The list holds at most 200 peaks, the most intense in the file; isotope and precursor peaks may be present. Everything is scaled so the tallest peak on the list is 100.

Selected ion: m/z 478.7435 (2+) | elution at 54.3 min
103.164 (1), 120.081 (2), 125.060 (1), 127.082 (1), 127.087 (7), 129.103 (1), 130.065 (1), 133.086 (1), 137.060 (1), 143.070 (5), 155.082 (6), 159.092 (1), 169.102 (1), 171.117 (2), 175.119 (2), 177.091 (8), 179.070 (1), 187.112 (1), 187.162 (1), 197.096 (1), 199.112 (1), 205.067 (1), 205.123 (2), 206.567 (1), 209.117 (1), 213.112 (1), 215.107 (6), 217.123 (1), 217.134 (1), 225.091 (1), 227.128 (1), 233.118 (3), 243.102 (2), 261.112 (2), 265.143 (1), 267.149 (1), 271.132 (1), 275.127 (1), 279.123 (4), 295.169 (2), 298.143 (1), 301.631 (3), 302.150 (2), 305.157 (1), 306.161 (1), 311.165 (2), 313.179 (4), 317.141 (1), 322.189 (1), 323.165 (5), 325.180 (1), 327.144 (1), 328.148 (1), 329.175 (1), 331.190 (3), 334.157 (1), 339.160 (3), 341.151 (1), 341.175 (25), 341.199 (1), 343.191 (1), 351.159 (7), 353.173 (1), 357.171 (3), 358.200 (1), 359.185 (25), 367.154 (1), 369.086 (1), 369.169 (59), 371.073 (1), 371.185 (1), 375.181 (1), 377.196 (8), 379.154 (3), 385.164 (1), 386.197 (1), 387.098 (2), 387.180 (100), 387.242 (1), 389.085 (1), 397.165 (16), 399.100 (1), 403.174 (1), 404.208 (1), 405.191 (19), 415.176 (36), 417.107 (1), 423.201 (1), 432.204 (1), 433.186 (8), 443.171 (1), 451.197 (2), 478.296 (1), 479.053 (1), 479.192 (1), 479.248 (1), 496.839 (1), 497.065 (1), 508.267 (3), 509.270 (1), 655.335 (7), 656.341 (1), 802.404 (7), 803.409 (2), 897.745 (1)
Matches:
#1 GPFFWFR | 90%
PTMs: none
Monoisotopic mass: 955.4705 Da
Precursor mass error: +2.1 ppm
Explained intensity: 9%
Backbone bonds with an ion: 5 of 6
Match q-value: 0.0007
Precursor neutral mass: 955.472 Da
Fragment assignments: 127.09 a2, 802.40 y5, 655.34 y4, 155.08 b2, 508.27 y3, 175.12 y1, 120.08 Imm-F, 803.41 y5 M+1, 302.15 b3, 656.34 y4 M+1, 305.16 y2-NH3, 322.19 y2, 159.09 Imm-W, 509.27 y3 M+1, 306.16 y2-NH3 M+1

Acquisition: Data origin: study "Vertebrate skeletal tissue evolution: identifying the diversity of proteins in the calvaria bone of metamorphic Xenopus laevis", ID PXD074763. Sample origin: Xenopus laevis. Stage NF60 calvaria cleaned with collagenase/trypsin and dried, chondroitinase-treated, then extracted sequentially with 4 M guanidine (E1) and 0.5 M EDTA (E2). SP3 cleanup and trypsin digestion, reversed-phase nanoLC on UltiMate 3000 with Q Exactive HF-X, HCD. Sample conditions: material: calvaria bone (frontoparietal); time: stage NF60 (metamorphic tadpole). Cleavage enzyme: trypsin. Acquired on Q Exactive HF-X with HCD.